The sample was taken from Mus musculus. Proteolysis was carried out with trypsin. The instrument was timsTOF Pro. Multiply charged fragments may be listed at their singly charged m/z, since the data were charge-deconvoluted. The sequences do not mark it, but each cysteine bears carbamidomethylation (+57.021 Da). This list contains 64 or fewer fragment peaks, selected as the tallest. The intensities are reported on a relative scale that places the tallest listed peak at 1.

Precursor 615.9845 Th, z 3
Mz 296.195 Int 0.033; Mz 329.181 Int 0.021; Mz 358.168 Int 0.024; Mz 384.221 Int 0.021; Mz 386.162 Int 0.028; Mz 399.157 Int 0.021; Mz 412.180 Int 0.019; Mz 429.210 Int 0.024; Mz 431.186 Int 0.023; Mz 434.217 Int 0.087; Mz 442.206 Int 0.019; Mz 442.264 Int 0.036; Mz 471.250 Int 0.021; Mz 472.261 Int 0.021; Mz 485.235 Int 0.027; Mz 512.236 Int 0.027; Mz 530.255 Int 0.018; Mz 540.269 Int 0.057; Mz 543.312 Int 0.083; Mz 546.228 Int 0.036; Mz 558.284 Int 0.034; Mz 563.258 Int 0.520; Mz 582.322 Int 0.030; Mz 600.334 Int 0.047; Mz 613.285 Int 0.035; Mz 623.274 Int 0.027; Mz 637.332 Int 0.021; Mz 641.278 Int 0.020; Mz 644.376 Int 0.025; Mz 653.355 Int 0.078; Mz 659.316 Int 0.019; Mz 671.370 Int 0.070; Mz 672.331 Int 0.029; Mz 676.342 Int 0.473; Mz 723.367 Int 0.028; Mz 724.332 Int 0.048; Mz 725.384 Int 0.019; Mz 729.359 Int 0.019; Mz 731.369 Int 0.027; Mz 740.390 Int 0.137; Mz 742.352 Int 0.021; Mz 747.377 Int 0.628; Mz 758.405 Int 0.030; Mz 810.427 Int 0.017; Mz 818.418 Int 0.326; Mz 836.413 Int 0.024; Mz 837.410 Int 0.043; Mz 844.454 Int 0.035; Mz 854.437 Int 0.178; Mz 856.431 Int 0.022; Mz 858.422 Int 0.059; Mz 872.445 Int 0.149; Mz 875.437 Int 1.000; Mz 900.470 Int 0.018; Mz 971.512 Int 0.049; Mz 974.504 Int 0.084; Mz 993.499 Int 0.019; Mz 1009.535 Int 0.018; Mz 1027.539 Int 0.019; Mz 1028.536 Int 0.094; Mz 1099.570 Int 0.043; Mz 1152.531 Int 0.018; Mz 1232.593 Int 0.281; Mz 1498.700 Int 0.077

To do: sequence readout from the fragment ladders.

In neutral form, the 3+ precursor at m/z 615.9845 has a mass of 1844.932 Da.

y series (read from the C-terminus; start 19.018, water plus a proton):
y ion 434.217: +415.199 = an unresolved gap
y ion 563.258: +129.041 = E
y ion 676.342: +113.084 = L/I
y ion 747.377: +71.035 = A
y ion 818.418: +71.041 = A
y ion 875.437: +57.019 = G
y ion 974.504: +99.067 = V
From the end of the y ladder to the whole peptide (MH+): 871.43 = an unresolved gap

Series: b; read from: N-terminus; start: a proton (1.007):
b ion 442.264: +441.257 = an unresolved gap
b ion 543.312: +101.048 = T
b ion 600.334: +57.022 = G
b ion 671.370: +71.036 = A
b ion 758.405: +87.035 = S
b ion 872.445: +114.040 = N
b ion 971.512: +99.067 = V
b ion 1028.536: +57.024 = G
b ion 1099.570: +71.034 = A

So far the sequence reads <441.257>TGASNVGAALE<415.199>, with masses in place of the unread parts. Leu and Ile weigh the same, so both are written L.

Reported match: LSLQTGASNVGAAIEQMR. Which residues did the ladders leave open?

The gap of 441.257 is LSLQ, calculated 441.259.
The gap of 415.199 is QMR, calculated 415.200.
Whole peptide: calculated 1844.941 Da, measured 1844.932.

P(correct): 99%
Ion assignments:
- b3-H2O, 296.195
- internal SLQ, 329.181
- y3, 434.217
- b4, 442.264
- b5, 543.312
- y4-NH3, 546.228
- y4, 563.258
- b6-H2O, 582.322
- b6, 600.334
- b7-H2O, 653.355
- y5-NH3, 659.316
- b7, 671.370
- y5, 676.342
- b8-H2O, 740.390
- y6, 747.377
- b8, 758.405
- y7, 818.418
- a9, 844.454
- b9-H2O, 854.437
- b9, 872.445
- y8, 875.437
- b10, 971.512
- y9, 974.504
- b11, 1028.536
- b12, 1099.570